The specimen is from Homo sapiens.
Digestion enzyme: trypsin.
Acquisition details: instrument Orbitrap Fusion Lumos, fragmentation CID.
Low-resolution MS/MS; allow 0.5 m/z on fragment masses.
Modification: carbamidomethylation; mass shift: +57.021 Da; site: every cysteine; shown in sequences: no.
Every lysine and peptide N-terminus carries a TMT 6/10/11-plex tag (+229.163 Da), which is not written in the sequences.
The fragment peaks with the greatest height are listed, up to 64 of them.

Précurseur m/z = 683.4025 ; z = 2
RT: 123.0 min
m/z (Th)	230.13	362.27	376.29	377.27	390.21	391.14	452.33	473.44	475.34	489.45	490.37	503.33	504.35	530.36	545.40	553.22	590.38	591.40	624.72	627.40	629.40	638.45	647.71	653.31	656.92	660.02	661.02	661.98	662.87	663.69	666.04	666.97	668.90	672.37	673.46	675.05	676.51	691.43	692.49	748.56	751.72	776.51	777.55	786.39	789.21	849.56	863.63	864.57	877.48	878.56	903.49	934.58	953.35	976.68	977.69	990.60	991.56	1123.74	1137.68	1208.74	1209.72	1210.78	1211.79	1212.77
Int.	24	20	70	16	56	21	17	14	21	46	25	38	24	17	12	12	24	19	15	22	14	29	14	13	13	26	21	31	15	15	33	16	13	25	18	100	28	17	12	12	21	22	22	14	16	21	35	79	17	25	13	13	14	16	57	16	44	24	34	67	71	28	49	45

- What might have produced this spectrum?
  CISTWLK (0.99)

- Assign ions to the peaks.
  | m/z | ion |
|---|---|
| 376.29 | y1 |
| 489.45 | y2 |
| 776.51 | y4 |
| 863.63 | y5 |
| 976.68 | y6 |
| 390.21 | b1 |
| 503.33 | b2 |
| 590.38 | b3 |
| 691.43 | b4 |
| 877.48 | b5 |
| 990.60 | b6 |
| 362.27 | a1 |
| 475.34 | a2 |
| 377.27 | y1 M+1 |
| 391.14 | b1 M+1 |